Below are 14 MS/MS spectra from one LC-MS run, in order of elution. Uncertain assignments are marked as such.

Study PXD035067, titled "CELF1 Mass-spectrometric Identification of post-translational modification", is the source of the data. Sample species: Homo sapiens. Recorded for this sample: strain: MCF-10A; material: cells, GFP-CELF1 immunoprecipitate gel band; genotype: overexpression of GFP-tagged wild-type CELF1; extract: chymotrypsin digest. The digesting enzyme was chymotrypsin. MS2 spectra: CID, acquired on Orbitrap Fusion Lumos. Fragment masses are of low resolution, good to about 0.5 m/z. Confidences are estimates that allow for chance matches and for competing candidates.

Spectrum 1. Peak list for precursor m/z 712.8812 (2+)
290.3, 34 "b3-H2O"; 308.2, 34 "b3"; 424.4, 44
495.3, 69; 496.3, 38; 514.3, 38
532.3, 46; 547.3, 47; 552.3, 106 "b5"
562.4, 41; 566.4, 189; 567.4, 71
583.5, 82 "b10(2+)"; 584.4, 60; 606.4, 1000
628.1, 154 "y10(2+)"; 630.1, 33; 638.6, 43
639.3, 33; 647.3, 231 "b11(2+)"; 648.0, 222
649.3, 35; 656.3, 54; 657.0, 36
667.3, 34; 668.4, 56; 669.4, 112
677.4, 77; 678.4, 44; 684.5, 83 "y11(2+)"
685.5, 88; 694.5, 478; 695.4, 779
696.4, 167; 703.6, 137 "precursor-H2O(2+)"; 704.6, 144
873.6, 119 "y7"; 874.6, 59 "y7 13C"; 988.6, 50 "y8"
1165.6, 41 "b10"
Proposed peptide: GIHEDSQNRKKL
Conf.: high, 99%
Mods: none
Formula: C59H101N21O20
From protein: Heat shock protein HSP 90-alpha (HSP90AA1, P07900)

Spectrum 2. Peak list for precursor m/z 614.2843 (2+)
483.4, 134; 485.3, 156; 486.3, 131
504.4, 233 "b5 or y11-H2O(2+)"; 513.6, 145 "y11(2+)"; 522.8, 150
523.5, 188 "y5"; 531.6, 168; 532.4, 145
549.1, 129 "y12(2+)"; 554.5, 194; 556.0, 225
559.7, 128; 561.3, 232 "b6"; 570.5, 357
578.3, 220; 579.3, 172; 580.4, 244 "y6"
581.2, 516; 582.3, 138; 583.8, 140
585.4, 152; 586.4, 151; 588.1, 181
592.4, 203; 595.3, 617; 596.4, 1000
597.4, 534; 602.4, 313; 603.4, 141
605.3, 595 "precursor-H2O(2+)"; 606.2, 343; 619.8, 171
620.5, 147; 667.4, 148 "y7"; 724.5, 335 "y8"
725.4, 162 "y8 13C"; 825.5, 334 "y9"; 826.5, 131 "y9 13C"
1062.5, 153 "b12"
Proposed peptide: MAAETGSGKTGAF
Conf.: high, 99%
Mods: none
Formula: C51H82N14O19S
From protein: ATP-dependent RNA helicase DDX1 (DDX1, Q92499)

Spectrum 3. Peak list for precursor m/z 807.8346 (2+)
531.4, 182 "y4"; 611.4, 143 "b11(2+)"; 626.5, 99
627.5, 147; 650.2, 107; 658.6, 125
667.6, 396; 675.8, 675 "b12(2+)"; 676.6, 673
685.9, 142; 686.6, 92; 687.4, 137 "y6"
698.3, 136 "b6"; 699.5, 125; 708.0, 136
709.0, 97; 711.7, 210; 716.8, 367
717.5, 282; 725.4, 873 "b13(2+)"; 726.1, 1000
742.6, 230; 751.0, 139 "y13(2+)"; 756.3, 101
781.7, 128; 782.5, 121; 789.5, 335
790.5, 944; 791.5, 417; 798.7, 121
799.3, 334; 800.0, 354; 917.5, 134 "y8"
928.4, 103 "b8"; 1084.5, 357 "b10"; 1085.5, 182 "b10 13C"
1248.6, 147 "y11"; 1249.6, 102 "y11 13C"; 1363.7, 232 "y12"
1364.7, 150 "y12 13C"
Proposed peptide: NHDSEDTEGVHEVF
Conf.: high, 99%
Mods: none
Formula: C67H95N19O28
From protein: Heat shock protein 105 kDa (HSPH1, Q92598)

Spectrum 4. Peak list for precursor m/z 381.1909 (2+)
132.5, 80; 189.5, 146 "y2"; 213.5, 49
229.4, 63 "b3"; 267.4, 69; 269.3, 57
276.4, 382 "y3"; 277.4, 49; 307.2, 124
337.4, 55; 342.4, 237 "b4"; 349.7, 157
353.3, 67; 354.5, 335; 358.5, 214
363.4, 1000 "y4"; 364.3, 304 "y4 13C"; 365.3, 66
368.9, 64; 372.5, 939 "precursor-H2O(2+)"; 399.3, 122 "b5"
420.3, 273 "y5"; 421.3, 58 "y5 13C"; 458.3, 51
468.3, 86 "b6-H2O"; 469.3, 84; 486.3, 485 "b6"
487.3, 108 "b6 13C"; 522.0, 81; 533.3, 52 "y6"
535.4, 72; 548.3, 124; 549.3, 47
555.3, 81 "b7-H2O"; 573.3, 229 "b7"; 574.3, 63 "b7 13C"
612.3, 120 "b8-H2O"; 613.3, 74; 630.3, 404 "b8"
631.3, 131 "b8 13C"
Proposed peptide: NGGLGSSGL
Conf.: high, 99%
Mods: none
Formula: C30H52N10O13
From protein: CUGBP Elav-like family member 1 (CELF1, Q92879)

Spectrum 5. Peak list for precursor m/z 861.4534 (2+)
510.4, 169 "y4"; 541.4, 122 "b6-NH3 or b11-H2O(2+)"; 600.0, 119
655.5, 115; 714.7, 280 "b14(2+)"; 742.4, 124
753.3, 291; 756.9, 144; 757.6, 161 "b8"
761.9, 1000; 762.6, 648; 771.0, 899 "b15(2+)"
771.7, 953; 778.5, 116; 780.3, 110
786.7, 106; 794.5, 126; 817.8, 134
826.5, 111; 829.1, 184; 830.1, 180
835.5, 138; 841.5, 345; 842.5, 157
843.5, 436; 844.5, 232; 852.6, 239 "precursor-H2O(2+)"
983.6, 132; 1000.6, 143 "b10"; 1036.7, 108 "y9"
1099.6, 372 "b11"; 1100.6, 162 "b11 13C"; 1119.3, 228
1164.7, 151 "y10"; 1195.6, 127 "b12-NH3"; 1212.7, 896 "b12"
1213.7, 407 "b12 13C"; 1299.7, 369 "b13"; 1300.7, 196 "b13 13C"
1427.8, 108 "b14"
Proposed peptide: AENSGVKANEVISKLY
Conf.: high, 99%
Mods: none
Formula: C75H124N20O26
From protein: T-complex protein 1 subunit theta (CCT8, P50990)

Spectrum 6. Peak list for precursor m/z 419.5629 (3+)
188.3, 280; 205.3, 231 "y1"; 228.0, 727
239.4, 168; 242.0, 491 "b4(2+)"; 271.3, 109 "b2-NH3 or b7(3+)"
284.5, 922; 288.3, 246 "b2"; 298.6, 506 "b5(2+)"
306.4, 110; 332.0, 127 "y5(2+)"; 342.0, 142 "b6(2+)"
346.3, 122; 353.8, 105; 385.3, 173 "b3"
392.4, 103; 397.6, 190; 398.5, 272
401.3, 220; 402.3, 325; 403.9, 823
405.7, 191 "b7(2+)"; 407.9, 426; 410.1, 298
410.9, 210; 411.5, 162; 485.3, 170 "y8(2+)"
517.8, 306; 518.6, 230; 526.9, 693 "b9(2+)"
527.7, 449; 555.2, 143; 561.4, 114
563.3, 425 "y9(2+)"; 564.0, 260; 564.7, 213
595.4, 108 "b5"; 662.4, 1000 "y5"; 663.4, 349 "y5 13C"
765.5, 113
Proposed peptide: MRPPLSKELW
Conf.: high, 99%
Mods: none
Formula: C58H93N15O14S
From protein: Apoptosis-inducing factor 1, mitochondrial (AIFM1, O95831)

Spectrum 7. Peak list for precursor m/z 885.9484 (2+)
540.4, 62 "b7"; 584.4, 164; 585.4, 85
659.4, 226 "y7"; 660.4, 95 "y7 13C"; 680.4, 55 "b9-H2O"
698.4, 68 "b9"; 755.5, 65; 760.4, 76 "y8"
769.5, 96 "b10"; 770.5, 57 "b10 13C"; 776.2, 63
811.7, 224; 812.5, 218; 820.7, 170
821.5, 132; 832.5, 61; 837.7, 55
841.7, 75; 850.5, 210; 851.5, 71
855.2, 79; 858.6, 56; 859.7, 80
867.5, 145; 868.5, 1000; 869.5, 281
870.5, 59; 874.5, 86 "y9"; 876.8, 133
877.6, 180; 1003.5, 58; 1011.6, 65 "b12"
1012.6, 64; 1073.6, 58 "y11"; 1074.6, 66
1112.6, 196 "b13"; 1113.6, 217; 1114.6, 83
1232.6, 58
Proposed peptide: AALAAAASAAQNTPSGTNAL
Conf.: fairly high, 90%
Mods: none
Formula: C73H123N23O28
From protein: CUGBP Elav-like family member 1 (CELF1, Q92879)

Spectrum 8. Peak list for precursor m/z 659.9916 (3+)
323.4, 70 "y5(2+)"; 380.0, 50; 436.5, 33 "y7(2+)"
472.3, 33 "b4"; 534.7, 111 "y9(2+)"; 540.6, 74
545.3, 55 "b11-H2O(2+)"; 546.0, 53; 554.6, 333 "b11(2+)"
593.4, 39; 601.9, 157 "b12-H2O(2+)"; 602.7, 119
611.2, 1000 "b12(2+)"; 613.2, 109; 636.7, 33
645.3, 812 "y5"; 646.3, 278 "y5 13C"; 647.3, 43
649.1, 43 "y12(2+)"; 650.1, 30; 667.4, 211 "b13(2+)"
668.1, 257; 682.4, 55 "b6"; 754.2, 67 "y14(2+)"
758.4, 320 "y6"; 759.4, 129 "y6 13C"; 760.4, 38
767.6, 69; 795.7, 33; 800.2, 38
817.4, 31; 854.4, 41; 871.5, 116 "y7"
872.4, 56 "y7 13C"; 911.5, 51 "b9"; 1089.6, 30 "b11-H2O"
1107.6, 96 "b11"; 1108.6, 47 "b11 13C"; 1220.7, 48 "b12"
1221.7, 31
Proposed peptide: QQNTPIGDGPVLLPDNHY
Conf.: fairly high, 90%
Mods: none
Formula: C87H132N24O29
From protein: Green fluorescent protein (GFP, P42212)

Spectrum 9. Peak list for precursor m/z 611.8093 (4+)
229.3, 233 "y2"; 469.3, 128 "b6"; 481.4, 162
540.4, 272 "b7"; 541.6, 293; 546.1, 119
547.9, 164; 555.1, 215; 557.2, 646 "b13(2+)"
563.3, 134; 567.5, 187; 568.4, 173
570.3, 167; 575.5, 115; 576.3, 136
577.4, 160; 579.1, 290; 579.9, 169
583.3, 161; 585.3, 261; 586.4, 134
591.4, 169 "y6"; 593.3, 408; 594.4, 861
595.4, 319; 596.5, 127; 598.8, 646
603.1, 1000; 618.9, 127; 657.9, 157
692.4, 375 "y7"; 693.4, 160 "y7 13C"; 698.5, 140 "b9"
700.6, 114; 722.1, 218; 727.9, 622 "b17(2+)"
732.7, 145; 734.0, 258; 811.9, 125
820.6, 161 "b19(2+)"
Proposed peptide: AALAAAASAAQNTPSGTNALTTSSSPL
Conf.: low, 60%

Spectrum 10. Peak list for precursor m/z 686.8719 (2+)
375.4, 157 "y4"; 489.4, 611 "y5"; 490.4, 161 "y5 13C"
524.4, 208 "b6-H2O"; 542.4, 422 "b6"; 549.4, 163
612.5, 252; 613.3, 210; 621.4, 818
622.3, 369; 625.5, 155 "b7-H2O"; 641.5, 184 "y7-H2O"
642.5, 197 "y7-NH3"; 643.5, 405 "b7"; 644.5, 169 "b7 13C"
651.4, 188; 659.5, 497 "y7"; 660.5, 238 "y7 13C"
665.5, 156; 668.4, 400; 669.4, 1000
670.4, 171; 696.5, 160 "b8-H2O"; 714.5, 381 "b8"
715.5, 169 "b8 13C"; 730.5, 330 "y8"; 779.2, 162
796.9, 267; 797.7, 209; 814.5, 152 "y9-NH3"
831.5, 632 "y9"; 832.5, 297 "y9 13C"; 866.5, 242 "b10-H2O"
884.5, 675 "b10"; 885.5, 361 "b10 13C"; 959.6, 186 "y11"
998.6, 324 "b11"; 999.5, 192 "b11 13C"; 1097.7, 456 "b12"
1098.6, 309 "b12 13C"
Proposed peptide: QTLAGATAGLNVGSL
Conf.: high, 99%
Mods: none
Formula: C58H101N17O21
From protein: CUGBP Elav-like family member 1 (CELF1, Q92879)

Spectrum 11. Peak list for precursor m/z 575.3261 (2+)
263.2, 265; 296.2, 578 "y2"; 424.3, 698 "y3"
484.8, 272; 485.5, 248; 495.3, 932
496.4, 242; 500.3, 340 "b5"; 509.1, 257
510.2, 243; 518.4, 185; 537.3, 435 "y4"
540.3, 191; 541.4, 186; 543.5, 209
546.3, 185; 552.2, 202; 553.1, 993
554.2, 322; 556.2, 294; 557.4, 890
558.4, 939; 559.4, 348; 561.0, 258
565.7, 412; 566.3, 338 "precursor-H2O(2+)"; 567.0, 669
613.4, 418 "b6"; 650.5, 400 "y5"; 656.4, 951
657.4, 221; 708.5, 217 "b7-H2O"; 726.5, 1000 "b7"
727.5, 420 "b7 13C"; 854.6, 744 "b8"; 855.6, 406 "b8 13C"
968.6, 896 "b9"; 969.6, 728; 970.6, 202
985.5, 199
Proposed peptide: SALDILIKNY
Conf.: high, 98%
Mods: none
Formula: C53H88N12O16
From protein: Cullin-associated NEDD8-dissociated protein 1 (CAND1, Q86VP6)

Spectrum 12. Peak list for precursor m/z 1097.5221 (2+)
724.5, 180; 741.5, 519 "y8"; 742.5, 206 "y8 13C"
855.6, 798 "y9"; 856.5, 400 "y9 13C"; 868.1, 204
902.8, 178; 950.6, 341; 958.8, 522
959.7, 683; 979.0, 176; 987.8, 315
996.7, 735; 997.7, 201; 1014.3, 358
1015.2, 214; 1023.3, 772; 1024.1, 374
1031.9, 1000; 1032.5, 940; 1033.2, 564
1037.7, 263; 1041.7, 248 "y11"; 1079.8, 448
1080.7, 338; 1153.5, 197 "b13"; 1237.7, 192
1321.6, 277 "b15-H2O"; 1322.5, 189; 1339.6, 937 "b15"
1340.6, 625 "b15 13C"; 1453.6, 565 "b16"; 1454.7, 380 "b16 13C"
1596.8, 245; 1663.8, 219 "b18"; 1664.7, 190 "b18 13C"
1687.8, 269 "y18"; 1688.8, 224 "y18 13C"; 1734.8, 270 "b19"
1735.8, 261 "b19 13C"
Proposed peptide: TSSGSSPSSSSSNSVNPIASLGAL
Conf.: fairly high, 90%
Mods: none
Formula: C88H148N26O39
From protein: CUGBP Elav-like family member 1 (CELF1, Q92879)

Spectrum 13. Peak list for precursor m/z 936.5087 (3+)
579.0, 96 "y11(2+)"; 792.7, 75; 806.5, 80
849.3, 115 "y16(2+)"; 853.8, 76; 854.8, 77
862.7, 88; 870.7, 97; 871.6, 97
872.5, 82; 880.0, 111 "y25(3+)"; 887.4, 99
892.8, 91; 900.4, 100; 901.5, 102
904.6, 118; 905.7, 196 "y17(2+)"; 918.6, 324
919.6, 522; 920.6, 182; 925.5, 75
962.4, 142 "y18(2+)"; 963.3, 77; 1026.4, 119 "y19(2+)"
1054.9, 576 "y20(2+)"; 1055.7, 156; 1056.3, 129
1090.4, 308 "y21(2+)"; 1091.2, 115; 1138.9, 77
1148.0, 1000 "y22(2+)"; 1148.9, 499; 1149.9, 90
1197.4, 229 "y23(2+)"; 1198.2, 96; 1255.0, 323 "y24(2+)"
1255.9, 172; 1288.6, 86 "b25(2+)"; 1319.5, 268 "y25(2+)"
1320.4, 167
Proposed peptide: VAEDVDAGQIILQEAVPVKRGDTVATL
Conf.: high, 99%
Mods: none
Formula: C122H207N33O42
From protein: Trifunctional purine biosynthetic protein adenosine-3 (GART, P22102)

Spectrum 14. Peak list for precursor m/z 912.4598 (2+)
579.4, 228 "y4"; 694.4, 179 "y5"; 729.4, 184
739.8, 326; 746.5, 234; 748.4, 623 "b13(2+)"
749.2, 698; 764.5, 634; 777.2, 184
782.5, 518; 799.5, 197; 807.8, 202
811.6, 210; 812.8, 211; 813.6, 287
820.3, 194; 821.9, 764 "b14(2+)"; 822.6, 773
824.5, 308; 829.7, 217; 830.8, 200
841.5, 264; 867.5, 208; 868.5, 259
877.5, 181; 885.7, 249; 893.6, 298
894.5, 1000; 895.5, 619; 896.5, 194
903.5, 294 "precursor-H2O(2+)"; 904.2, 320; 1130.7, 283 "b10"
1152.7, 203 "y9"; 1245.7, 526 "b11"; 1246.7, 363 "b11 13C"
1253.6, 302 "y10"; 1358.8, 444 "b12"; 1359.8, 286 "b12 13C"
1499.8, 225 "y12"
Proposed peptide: KPVFVTEITDDLHFY
Conf.: high, 99%
Mods: none
Formula: C87H126N18O25
From protein: Staphylococcal nuclease domain-containing protein 1 (SND1, Q7KZF4)